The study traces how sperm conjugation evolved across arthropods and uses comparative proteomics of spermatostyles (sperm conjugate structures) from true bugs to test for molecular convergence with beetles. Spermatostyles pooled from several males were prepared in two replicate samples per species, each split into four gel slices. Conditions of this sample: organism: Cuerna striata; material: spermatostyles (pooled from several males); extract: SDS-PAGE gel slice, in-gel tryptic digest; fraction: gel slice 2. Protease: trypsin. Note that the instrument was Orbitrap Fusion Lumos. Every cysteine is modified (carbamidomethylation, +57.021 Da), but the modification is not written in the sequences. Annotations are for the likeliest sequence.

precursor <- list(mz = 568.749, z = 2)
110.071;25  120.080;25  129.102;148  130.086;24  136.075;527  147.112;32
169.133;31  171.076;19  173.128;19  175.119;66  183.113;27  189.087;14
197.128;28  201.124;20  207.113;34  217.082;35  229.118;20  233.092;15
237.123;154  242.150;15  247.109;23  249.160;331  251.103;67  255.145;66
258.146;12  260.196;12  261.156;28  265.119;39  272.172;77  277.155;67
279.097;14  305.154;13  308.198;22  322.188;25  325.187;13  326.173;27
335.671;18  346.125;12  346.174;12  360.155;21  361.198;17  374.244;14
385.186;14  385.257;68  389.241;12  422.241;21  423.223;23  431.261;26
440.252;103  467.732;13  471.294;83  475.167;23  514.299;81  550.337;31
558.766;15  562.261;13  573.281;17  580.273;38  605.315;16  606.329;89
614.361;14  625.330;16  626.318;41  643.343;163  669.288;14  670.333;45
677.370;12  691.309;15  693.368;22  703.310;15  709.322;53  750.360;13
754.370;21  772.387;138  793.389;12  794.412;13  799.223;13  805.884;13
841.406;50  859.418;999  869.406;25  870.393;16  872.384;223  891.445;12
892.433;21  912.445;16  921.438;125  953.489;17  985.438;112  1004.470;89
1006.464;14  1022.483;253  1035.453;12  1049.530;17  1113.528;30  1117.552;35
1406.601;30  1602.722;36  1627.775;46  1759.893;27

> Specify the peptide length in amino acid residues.
8 residues long.

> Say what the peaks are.
ion	m/z
y1 +R	175.119
y2 +F	322.188
y4 +EE	580.273
y5 +E	709.322
y6 +Y	872.384
y7 +Y	1035.453
b2 +TY	265.119
y4-H2O	562.261
y5-H2O	691.309
b2-H2O	247.109
a2	237.123
F immonium	120.080
Y immonium	136.075

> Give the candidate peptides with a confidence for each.
TYYEEEFR
P(correct): 0.99
Lower-ranked matches: none in contention
Probably co-isolated: LYSEEELPR/2 at m/z 568.28, with y2 272.172, b2 277.155, y3 385.257, y4 514.299, y5 643.343, y6 772.387, y7 859.418, y8 1022.483